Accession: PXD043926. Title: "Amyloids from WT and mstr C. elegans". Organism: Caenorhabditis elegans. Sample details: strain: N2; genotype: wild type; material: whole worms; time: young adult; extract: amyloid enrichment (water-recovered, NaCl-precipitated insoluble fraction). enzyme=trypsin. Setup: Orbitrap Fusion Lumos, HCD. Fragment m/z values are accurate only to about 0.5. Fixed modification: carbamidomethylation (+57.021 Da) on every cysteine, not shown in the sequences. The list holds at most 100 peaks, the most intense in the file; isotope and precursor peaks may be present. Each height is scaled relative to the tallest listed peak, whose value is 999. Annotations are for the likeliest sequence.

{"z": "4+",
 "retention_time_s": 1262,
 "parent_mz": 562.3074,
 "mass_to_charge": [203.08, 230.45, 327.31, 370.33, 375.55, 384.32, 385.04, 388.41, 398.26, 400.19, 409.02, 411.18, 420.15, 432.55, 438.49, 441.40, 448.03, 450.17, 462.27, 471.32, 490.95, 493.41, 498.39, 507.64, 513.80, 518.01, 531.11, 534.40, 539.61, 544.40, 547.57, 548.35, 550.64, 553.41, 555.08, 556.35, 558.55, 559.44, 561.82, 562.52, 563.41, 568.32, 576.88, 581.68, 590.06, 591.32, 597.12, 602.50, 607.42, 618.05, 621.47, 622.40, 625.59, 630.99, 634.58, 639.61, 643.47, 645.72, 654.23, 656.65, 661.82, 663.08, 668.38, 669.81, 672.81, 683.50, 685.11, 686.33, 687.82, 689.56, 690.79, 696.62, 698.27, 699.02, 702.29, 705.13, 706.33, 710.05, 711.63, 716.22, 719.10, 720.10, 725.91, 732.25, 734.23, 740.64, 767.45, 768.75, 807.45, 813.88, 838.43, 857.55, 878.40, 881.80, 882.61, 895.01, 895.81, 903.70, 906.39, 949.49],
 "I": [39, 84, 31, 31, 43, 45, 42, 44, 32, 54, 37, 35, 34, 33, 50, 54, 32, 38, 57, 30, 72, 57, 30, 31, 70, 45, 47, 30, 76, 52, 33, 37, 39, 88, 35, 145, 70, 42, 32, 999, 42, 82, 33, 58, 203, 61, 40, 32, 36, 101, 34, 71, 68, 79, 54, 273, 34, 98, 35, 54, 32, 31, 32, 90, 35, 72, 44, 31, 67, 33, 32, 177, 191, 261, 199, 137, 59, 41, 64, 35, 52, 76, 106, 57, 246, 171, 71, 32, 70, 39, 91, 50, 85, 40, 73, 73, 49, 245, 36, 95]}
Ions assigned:
b5	441.40
y3	493.41
y10^2	590.06
y4	622.40
y11^2	639.61
y17^3	645.72
b14^2	685.11
y19^3	702.29
y12^2	705.13
y20^3	725.91
y13^2	740.64
b8	767.45
y6	807.45
b9	838.43
y7	878.40
y16^2	903.70
y8	949.49
Suggested sequence: AAGLKPTQAMVTKAAGQEFK[Carbamyl]R (prob. 80%); or other (prob. 20%)
Neutral mass: 2245.200 Da